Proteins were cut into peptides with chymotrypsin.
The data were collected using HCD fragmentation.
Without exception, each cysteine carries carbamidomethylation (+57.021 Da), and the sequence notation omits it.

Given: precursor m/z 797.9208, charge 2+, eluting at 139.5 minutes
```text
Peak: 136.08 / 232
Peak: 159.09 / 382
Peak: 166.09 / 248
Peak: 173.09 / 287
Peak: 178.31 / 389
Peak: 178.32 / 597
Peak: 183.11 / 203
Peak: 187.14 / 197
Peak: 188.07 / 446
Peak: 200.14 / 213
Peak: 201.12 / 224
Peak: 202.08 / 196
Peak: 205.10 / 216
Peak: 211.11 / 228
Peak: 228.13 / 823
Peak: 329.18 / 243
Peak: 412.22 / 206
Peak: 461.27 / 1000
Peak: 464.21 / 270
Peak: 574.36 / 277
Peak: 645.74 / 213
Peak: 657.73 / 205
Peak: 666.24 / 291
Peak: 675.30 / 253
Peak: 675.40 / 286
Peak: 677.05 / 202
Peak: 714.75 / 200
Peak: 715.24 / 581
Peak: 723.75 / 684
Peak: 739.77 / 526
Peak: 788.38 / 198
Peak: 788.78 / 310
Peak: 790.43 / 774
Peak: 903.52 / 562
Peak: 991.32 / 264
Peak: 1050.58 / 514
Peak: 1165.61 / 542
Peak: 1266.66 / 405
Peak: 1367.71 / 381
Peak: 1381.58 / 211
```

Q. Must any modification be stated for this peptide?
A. Modifications to report: none.

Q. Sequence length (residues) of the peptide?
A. The peptide is 14 residues long.

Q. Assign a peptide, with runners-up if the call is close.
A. LNTTDFLDTIKSNL
Posterior probability: 99%

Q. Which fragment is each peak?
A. a2 (200.14) | int. SN (202.08) | b2-NH3 (211.11) | b2 (228.13) | b3 (329.18) | b4-H2O (412.22) | y4 (461.27) | y5 (574.36) | b6-NH3 (675.30) | y6 (675.40) | b7-NH3 (788.38) | y7 (790.43) | y8 (903.52) | y9 (1050.58) | y10 (1165.61) | y11 (1266.66) | y12 (1367.71)

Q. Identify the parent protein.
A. Isocitrate dehydrogenase [NADP], mitochondrial (IDH2, P48735), residues 432 to 445.